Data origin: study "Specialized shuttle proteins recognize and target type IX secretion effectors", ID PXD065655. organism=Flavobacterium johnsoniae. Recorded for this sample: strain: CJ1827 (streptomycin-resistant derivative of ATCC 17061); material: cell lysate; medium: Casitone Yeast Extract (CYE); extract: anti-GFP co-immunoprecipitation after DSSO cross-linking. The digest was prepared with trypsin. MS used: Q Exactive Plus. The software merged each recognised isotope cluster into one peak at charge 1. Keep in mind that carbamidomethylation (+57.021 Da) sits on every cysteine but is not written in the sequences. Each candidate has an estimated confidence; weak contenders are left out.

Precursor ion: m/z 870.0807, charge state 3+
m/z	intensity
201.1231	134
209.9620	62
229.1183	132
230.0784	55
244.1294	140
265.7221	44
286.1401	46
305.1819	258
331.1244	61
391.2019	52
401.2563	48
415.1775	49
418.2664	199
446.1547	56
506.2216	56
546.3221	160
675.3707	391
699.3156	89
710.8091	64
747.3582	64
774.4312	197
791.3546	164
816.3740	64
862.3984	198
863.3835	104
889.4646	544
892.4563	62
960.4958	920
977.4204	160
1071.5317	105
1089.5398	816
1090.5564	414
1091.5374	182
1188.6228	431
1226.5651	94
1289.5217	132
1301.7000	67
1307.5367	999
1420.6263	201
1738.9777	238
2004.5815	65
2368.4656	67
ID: DKFDN(+0.98)GLADTNDLVEADVEQLSAK - highly likely
Mods: deamidation on N5
Formula: C110H174N28O45
Calculated mass: 2607.2188 Da
Precursor mass error: +0.6 ppm
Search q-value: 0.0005
Organism: Flavobacterium johnsoniae
Measured neutral mass: 2607.220 Da
Residues the ladder does not order: D1-K2, N5-L7, T10-D12, S22-K24
Annotation: 201.1231 [y_2-NH3], 229.1183 [internal DL], 230.0784 [internal ND], 244.1294 [b_2], 286.1401 [internal N(+0.98)GL], 305.1819 [y_3], 331.1244 [b_6-NH3++], 391.2019 [b_3], 418.2664 [y_4], 446.1547 [internal DTND], 506.2216 [b_4], 546.3221 [y_5], 675.3707 [y_6], 710.8091 [b_13++], 774.4312 [y_7], 791.3546 [b_7], 862.3984 [b_8], 889.4646 [y_8], 960.4958 [y_9], 977.4204 [b_9], 1071.5317 [y_10-H2O], 1089.5398 [y_10], 1188.6228 [y_11], 1289.5217 [b_12-H2O], 1301.7000 [y_12], 1307.5367 [b_12], 1420.6263 [b_13]